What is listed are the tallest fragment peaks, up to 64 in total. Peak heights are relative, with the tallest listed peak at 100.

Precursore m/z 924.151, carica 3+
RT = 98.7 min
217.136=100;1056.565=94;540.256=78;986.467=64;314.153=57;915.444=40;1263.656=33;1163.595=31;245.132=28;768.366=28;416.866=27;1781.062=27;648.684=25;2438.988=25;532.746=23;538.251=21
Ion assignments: y4 at 540.256; y6 +ID at 768.366; y7 +F at 915.444; y8 +A at 986.467; y18²⁺ at 1056.565; y20²⁺ +VD at 1163.595; y22²⁺ +SI at 1263.656; b2 +IM at 245.132; b3-H2O at 314.153; a2 at 217.136
Leading candidate: IMSIVDPNRLGLVTFQAFIDFMSR [probable]
PTMs: none; Elemental formula: C126H200N32O34S2; Theoretical neutral mass: 2769.4346 Da; Residues the ladder does not order: I1-M2, S3-I4, V5-D6, P7-Q16, I19-D20, F21-R24

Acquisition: organism=Xenopus laevis. Digested with trypsin. Mass spectrometer: Q Exactive Plus.